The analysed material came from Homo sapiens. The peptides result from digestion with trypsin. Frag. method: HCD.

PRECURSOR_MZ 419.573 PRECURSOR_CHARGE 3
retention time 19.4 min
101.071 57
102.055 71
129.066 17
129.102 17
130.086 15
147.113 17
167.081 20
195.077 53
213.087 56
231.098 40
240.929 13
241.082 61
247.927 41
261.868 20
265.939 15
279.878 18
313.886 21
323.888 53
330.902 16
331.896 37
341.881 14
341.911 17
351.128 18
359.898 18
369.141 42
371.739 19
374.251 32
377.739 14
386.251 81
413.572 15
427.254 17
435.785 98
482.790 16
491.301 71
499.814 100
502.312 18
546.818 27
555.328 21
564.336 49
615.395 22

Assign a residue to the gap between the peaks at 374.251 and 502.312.
Taking the difference yields 128.061, in agreement with glutamine (Q), residue mass 128.059.

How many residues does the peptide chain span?
The peptide is 10 residues long.

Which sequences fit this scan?
EEQVRLQARK
ID confidence: almost certain
Competing matches: none

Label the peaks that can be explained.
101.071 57 [imm Q]
102.055 71 [a1]
129.066 17 [none]
129.102 17 [y1-H2O]
130.086 15 [y1-NH3]
147.113 17 [y1]
167.081 20 [none]
195.077 53 [none]
213.087 56 [none]
231.098 40 [a2]
240.929 13 [none]
241.082 61 [b2-H2O]
247.927 41 [none]
261.868 20 [none]
265.939 15 [none]
279.878 18 [none]
313.886 21 [none]
323.888 53 [none]
330.902 16 [none]
331.896 37 [none]
341.881 14 [none]
341.911 17 [none]
351.128 18 [none]
359.898 18 [none]
369.141 42 [b3-H2O]
371.739 19 [none]
374.251 32 [y3]
377.739 14 [y6-NH3 2+]
386.251 81 [y6 2+]
413.572 15 [prec-H2O 3+]
427.254 17 [none]
435.785 98 [y7 2+]
482.790 16 [none]
491.301 71 [y8-NH3 2+]
499.814 100 [y8 2+]
502.312 18 [y4]
546.818 27 [none]
555.328 21 [y9-H2O 2+]
564.336 49 [y9 2+]
615.395 22 [y5]

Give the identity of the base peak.
m/z 499.814: y8 2+, the last 8 residues (QVRLQARK), charge 2+.

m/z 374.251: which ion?
The ion y3 accounts for m/z 374.251: the last 3 residues (ARK), charge 1+.

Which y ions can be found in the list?
y1, y3, y4, y5, y6, y7, y8 and y9.